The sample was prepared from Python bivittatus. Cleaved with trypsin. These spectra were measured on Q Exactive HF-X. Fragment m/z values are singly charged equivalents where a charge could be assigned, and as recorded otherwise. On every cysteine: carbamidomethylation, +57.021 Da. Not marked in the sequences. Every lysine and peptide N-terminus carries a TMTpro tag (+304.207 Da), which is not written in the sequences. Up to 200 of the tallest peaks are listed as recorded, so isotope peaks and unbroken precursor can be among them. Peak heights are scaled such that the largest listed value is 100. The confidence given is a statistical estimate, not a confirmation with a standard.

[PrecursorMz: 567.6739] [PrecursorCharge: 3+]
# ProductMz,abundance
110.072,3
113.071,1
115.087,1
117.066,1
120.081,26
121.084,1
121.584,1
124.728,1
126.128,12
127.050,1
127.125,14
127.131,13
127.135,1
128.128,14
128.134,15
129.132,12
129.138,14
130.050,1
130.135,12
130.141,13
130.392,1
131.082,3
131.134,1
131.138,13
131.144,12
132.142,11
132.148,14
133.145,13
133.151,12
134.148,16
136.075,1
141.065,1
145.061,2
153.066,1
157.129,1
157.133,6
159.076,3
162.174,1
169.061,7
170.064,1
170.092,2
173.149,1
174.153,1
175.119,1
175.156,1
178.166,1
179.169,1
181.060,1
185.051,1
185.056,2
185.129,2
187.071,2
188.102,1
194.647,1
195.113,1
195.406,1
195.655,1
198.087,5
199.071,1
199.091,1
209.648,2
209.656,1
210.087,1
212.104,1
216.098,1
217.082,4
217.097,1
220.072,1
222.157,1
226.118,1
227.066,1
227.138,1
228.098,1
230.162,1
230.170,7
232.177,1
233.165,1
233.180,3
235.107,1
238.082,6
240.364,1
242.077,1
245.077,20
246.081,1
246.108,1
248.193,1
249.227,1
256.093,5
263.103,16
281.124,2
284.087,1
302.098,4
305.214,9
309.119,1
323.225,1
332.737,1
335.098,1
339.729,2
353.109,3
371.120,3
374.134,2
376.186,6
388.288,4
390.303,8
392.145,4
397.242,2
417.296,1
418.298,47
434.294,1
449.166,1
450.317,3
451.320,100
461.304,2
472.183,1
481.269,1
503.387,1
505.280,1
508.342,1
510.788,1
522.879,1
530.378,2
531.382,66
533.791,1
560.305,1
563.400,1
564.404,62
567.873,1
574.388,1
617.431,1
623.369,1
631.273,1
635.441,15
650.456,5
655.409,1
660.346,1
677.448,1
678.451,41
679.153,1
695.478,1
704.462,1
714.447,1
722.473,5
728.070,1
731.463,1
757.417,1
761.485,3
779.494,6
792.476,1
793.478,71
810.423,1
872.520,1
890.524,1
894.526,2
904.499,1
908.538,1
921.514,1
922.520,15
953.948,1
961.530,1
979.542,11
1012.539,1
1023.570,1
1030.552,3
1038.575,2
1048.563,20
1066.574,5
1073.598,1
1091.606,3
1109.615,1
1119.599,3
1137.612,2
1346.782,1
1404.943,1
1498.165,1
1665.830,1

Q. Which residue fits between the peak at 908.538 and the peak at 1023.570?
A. The residue matching the gap of 115.032 is aspartate (D), residue mass 115.027.

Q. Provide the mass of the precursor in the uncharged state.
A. The neutral mass is 1700.000 Da, from (m/z − 1.00728) × 3.

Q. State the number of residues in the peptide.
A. Number of residues: 10.

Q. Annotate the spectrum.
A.
y1 +K: 451.320
y2 +L: 564.404
y3 +A: 635.441
y4 +S: 722.473
y5 +G: 779.494
y6 +E: 908.538
y7 +D: 1023.570
b1 +I: 418.298
b2 +L: 531.382
b3 +F: 678.451
b4 +D: 793.478
b5 +E: 922.520
b6 +G: 979.542
b7 +S: 1066.574
b8 +A: 1137.612
y1-NH3: 434.294
y3-H2O: 617.431
y4-H2O: 704.462
y5-H2O: 761.485
y6-H2O: 890.524
b6-H2O: 961.530
b7-H2O: 1048.563
b8-H2O: 1119.599
a1: 390.303
a2: 503.387
a3: 650.456
a5: 894.526
a7: 1038.575
a8: 1109.615
GS-CO internal: 117.066
GS-H2O internal: 127.050
SA-CO internal: 131.082
SA-H2O internal: 141.065
GS internal: 145.061
AL-CO internal: 157.133
SA internal: 159.076
EG-H2O internal: 169.061
AL internal: 185.129
EG internal: 187.071
GSA-H2O internal: 198.087
GSA internal: 216.098
DE-CO internal: 217.082
DE-H2O internal: 227.066
FD-CO internal: 235.107
DE internal: 245.077
FD internal: 263.103
DEG-H2O internal: 284.087
DEG internal: 302.098
FDE-H2O internal: 374.134
LFD internal: 376.186
FDE internal: 392.145
FDEG internal: 449.166
Imm-F: 120.081
intact tag: 305.214
reporter ion: 126.128
reporter ion: 127.125
reporter ion: 127.131
reporter ion: 127.135
reporter ion: 128.128
reporter ion: 128.134
reporter ion: 129.132
reporter ion: 129.138
reporter ion: 130.135
reporter ion: 130.141
reporter ion: 131.134
reporter ion: 131.138
reporter ion: 131.144
reporter ion: 132.142
reporter ion: 132.148
reporter ion: 133.145
reporter ion: 133.151
reporter ion: 134.148
Imm-F iso1: 121.084
EG-H2O internal iso1: 170.064
GSA-H2O internal iso1: 199.091
DE internal iso1: 246.081

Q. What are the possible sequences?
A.
* ILFDEGSALK	0.99

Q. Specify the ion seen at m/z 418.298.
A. Assignment for m/z 418.298: b1, i.e. the first residue (I), charge 1+.

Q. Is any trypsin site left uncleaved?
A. Count: 0.